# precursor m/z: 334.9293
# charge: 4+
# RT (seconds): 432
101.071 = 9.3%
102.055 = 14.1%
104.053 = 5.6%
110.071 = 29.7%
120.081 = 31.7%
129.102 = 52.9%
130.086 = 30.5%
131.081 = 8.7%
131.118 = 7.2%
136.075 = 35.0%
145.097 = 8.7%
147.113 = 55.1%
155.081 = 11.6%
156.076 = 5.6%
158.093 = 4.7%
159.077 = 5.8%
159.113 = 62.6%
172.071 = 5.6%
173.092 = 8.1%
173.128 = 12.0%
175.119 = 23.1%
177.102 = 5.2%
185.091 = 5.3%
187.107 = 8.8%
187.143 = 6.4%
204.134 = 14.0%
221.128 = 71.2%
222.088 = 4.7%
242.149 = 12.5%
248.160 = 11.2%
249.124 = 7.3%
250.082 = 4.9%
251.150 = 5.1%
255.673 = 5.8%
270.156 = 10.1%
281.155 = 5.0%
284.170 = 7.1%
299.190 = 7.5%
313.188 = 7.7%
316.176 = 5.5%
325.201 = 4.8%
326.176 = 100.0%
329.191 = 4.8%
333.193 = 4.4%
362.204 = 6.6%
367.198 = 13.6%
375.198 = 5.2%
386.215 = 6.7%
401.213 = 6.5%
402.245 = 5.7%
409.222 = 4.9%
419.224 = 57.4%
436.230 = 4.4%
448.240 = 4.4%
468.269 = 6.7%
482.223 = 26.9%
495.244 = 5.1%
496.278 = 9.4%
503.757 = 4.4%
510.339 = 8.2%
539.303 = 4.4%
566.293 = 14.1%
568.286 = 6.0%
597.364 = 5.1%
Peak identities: {"y1 +K": 147.113, "y2 +H": 284.170, "y5++ +QRP": 333.193, "y7++ +TE": 448.240, "b2 +LQ": 242.149, "b3 +A": 313.188, "y1-H2O": 129.102, "y1-NH3": 130.086, "y8-H2O++": 503.757, "imm Q": 101.071, "imm E": 102.055, "imm H": 110.071}
Sequence: LQAETEQRPHK
Estimated confidence: very strong
Mods: none | Chemical formula: C56H93N19O19 | Bonds covered: 6 of 10 | Stretches of unproven order: L1-Q2, T5-E6, Q7-P9

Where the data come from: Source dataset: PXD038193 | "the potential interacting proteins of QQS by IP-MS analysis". Sample organism: Arabidopsis thaliana. Sample conditions: material: anthers; time: flower stage 12-15; genotype: wild type; extract: anti-FLAG immunoprecipitation. The protease here was trypsin. Fragmentation: HCD; instrument: LTQ.